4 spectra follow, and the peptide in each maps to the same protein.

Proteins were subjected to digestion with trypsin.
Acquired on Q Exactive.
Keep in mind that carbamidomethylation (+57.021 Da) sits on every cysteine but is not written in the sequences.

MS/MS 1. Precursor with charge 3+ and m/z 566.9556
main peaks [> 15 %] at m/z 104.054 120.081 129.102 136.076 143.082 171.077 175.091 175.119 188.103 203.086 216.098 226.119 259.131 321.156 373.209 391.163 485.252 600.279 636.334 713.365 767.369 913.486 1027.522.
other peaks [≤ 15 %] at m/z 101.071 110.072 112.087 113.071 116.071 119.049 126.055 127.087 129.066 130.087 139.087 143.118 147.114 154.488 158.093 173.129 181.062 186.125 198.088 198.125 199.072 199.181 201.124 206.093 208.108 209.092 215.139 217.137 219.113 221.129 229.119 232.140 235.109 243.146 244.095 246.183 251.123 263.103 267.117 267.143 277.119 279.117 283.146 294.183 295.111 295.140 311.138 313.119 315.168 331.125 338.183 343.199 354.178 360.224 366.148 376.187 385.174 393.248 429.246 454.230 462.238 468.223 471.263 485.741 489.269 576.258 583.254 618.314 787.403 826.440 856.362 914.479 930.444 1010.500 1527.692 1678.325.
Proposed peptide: NTDVNKNSLIDFYR
Confidence: 99%
Marked peaks:
112.087  imm. R-NH3
120.081  imm. F
136.076  imm. Y
158.093  y1-NH3
173.129  internal SL-CO
175.119  y1
188.103  a2
198.088  b2-H2O
199.072  b2-NH3
201.124  internal SL
216.098  b2
229.119  internal ID
235.109  internal DF-CO
243.146  internal NK
263.103  internal DF
283.146  internal FY-CO
311.138  internal FY
313.119  b3-H2O
315.168  internal NSL
321.156  y2-NH3
331.125  b3
338.183  y2
376.187  internal IDF
385.174  b7-NH3^2
468.223  y3-NH3
485.252  y3
583.254  y4-NH3
600.279  y4
713.365  y5
826.440  y6
913.486  y7
1010.500  y8-NH3
1027.522  y8
Apparently also in the isolation window: MAYMFENVK (2+), giving y1 147.114, b2 203.086, y2 246.183, y3 360.224, b3 366.148, y4 489.269, y5 636.334, y7 930.444

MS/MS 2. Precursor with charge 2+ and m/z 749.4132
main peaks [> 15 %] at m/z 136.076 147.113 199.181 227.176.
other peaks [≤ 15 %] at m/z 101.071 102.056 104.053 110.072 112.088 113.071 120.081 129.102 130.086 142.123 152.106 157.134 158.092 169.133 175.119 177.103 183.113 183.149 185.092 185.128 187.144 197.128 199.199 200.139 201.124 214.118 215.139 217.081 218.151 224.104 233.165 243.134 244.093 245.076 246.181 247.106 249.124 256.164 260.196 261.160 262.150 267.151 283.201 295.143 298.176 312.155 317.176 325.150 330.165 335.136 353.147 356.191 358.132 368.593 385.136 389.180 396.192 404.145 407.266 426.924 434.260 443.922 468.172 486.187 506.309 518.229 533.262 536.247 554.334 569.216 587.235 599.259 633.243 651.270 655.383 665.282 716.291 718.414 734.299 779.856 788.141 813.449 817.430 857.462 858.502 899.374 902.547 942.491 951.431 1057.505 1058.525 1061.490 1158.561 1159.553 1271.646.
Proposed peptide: LILTDEGTTFFIK
Confidence: 99%
Marked peaks:
102.056  imm. E
120.081  imm. F
129.102  y1-H2O
130.086  y1-NH3
147.113  y1
187.144  internal LT-CO
197.128  internal LT-H2O
199.181  a2
215.139  internal LT
217.081  internal TD
227.176  b2
233.165  internal FI-CO
245.076  internal DE
249.124  internal TF
260.196  y2
261.160  internal FI
267.151  internal FF-CO
295.143  internal FF
312.155  internal LTD-H2O
330.165  internal LTD
396.192  internal TFF
407.266  y3
554.334  y4
655.383  y5
813.449  y7
942.491  y8
1057.505  y9
1158.561  y10
1271.646  y11

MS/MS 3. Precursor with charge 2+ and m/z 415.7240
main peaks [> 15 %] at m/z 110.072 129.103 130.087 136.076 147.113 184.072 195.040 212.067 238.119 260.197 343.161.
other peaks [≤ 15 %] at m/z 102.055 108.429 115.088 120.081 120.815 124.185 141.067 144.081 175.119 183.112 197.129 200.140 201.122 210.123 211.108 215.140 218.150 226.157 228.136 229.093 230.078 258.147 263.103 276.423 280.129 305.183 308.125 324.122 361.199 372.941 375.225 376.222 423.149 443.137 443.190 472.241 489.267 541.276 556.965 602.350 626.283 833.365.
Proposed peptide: NNLNDIK
Confidence: 99%
Marked peaks:
129.103  y1-H2O
130.087  y1-NH3
147.113  y1
212.067  b2-NH3
229.093  b2
260.197  y2
343.161  internal LND
375.225  y3
472.241  y4-NH3
489.267  y4
602.350  y5

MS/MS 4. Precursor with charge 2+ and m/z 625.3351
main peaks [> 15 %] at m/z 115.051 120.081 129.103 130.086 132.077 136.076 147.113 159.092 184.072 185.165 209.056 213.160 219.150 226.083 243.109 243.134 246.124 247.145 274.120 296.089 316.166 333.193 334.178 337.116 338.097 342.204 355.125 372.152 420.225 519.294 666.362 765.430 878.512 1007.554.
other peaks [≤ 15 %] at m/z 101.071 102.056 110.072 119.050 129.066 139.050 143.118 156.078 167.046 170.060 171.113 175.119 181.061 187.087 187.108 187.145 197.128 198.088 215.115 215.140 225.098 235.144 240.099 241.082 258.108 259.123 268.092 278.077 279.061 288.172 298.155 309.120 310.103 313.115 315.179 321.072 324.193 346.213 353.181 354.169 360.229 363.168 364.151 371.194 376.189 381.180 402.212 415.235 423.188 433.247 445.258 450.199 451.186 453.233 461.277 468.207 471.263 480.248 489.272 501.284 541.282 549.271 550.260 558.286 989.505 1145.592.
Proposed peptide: NQELVFVSWK
Confidence: 99%
Marked peaks:
101.071  imm. Q
102.056  imm. E
120.081  imm. F
129.103  y1-H2O
130.086  y1-NH3
147.113  y1
159.092  imm. W
185.165  internal LV-CO
187.108  internal VS
213.160  internal LV
215.115  a2
215.140  internal EL-CO
219.150  internal VF-CO
225.098  b2-H2O
226.083  b2-NH3
240.099  internal QE-H2O
243.109  b2
243.134  internal EL
246.124  internal SW-CO
247.145  internal VF
258.108  internal QE
274.120  internal SW
316.166  y2-NH3
324.193  internal ELV-H2O
333.193  y2
334.178  internal FVS
342.204  internal ELV
346.213  internal VFV
353.181  internal QEL-H2O
355.125  b3-NH3
360.229  internal LVF
371.194  internal QEL
372.152  b3
402.212  y3-H2O
420.225  y3
433.247  internal VFVS
468.207  b4-NH3
489.272  internal ELVF
501.284  y4-H2O
519.294  y4
666.362  y5
765.430  y6
878.512  y7
1007.554  y8

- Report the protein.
  Uncharacterized protein (FUT82_07425, A0A0B7GVD1, Treponema phagedenis).

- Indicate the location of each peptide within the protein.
  LILTDEGTTFFIK (16-28), NQELVFVSWK (278-287), NNLNDIK (318-324), NTDVNKNSLIDFYR (325-338).

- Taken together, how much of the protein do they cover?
  Covered residues: 44/389 (11%).